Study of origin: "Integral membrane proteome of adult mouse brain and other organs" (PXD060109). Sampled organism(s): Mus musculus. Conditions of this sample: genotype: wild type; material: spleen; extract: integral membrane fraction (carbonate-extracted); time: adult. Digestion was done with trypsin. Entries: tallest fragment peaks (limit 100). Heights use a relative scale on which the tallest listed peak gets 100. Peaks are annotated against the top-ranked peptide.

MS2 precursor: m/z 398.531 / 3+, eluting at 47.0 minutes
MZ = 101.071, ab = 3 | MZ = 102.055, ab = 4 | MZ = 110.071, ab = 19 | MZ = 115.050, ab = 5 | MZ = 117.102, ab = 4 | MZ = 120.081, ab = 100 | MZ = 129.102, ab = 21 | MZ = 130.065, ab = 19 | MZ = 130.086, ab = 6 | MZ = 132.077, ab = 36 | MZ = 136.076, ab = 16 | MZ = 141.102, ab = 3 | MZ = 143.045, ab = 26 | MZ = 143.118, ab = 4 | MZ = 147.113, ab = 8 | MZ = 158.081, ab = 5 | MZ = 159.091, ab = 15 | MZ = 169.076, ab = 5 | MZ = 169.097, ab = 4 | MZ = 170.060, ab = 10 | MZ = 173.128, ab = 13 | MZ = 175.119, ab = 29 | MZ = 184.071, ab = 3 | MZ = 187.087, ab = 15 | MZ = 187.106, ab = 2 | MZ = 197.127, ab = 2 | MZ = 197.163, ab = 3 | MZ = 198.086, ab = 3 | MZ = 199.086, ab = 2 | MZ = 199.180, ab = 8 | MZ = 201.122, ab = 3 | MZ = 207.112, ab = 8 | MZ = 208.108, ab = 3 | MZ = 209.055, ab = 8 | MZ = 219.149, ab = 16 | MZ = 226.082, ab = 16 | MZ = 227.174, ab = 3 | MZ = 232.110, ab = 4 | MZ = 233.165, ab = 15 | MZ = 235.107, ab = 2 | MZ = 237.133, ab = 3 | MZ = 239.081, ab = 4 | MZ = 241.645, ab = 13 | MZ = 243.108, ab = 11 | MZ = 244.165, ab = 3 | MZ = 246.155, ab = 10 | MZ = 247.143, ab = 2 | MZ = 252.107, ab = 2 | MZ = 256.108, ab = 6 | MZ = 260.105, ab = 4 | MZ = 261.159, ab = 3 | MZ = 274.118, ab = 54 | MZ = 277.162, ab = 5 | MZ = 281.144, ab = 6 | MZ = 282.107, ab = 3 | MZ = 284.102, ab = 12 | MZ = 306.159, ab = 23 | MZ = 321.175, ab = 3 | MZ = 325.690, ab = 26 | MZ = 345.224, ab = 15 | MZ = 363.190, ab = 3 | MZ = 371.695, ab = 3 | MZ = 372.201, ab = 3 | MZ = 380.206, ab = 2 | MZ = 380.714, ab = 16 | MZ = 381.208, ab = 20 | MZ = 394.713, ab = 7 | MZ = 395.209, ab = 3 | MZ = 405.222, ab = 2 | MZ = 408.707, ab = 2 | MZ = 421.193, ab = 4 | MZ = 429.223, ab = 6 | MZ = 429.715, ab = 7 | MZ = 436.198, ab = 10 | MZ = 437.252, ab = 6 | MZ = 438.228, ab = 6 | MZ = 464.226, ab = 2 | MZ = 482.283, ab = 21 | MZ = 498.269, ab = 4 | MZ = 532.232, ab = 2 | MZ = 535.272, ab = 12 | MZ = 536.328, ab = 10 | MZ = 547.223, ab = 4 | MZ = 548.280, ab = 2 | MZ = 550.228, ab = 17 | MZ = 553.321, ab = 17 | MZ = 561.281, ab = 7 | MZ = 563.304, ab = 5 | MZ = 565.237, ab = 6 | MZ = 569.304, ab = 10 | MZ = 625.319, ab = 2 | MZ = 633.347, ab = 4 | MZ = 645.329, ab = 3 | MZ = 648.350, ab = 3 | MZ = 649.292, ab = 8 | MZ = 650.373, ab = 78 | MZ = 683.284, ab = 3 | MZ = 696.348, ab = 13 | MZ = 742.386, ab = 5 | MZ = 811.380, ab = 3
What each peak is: 175.119 is y1 +R, 246.155 is y2 +A, 345.224 is y3 +V, 482.283 is y4 +H, 241.645 is y4++, 553.321 is y5 +A, 277.162 is y5++, 650.373 is y6 +P, 325.690 is y6++, 633.347 is y6-NH3, 381.208 is y7-NH3++, 438.228 is y8-NH3++, 284.102 is b2-H2O, 274.118 is a2, 405.222 is int PAHV, 101.071 is Q immonium, 110.071 is H immonium, 159.091 is W immonium
Match: DWNQPAHVAR
ID confidence: very strong
Elemental formula: C52H76N18O15; Monoisotopic mass: 1192.5738 Da; Matched intensity: 34%; Backbone bonds with an ion: 6 of 9; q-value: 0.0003; Source protein: Protein 4.2 (Epb42, P49222); Stretches of unproven order: D1-Q4